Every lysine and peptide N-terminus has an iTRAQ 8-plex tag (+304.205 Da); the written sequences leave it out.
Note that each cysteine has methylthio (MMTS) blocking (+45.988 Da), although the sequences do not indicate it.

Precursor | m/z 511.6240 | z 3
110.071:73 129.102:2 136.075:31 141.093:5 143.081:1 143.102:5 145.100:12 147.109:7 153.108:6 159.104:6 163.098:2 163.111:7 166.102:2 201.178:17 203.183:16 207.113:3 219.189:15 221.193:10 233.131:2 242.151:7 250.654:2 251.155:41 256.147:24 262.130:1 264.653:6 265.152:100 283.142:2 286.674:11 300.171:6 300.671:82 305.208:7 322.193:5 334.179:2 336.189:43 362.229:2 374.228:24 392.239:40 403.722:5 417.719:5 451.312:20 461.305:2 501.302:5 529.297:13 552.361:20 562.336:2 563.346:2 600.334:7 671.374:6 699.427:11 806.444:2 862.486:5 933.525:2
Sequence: SHAAYFTK (99%)
Modifications: only the fixed ones; Molecular formula: C57[13C]14H109N17[15N]2O18; Calculated mass: 1531.8608 Da; Error: -6.9 ppm; Share of listed intensity explained: 68%; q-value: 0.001; Stretches of unproven order: none
Interpreted peaks:
- y1, 451.312
- y2, 552.361
- y3, 699.427
- y4, 862.486
- y5, 933.525
- b1, 392.239
- b2, 529.297
- b2++, 265.152
- b3, 600.334
- b3++, 300.671
- b4, 671.374
- b4++, 336.189
- b5++, 417.719
- b2-H2O++, 256.147
- a2, 501.302
- internal AA, 143.081
- immonium H, 110.071
- immonium Y, 136.075
- whole tag, 305.208

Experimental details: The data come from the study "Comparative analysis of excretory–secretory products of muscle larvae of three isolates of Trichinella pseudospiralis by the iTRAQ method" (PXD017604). The sample analysed here came from Trichinella pseudospiralis. Sample details: material: excretory-secretory products of muscle larvae; time: muscle larva stage; isolates mixed: USA, Australia, Russia (2 channels each). Proteolysis: trypsin. The mass spectrometer used for acquisition was Q Exactive.